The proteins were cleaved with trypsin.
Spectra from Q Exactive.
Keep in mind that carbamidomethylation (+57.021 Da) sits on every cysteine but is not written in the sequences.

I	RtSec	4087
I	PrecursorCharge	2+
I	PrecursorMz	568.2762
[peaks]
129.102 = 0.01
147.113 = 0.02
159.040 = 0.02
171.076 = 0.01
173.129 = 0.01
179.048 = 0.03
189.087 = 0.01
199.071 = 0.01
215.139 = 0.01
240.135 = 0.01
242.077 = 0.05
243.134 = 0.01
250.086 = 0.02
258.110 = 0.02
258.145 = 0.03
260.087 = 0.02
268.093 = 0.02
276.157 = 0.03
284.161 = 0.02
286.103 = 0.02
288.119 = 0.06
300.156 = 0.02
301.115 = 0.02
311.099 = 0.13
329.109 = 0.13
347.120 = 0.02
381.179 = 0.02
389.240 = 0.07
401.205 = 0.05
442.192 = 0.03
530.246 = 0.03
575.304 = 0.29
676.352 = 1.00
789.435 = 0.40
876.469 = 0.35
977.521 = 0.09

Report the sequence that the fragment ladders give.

The precursor has m/z 568.2762 and charge 2+, which gives a neutral mass of 1134.538 Da.

y series from the C-terminal end, starting value H2O + H+ (19.018):
y1 147.113: +128.095 = K
y2 276.157: +129.044 = E
y3 389.240: +113.083 = L/I
y 575.304: +186.064 = a gap that may be W, or A + D, or E + G (this step gives no order)
y 676.352: +101.048 = T
y 789.435: +113.083 = L/I
y 876.469: +87.034 = S
y 977.521: +101.052 = T
Remainder from the last y ion to MH+: 158.02 = D with the terminal +43.01

Beginning at a proton (1.007), read the b ions from the N-terminus:
b1 159.040: +158.033 = D with the terminal +43.01
b2 260.087: +101.047 = T
b3 347.120: +87.033 = S

These singly charged ions give only part of the sequence: [+43.0058]-DTSLT<186.064>LEK. Each L may be isoleucine.

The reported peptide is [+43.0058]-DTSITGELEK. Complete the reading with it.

186.064 Da is GE, whose residues add up to 186.064.
The peptide's calculated mass is 1134.540 Da.

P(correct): 85%
Peak labels:
- y1, 147.113
- y2, 276.157
- y3, 389.240
- y5, 575.304
- y6, 676.352
- y7, 789.435
- y8, 876.469
- y9, 977.521
- b1, 159.040
- b2, 260.087
- b3, 347.120
- y1-H2O, 129.102
- y2-H2O, 258.145
- b2-H2O, 242.077
- b3-H2O, 329.109
- b4-H2O, 442.192
- TS-H2O internal, 171.076
- TS internal, 189.087
- IT internal, 215.139
- EL internal, 243.134
- TGE internal, 288.119
- GEL internal, 300.156
- ITGE internal, 401.205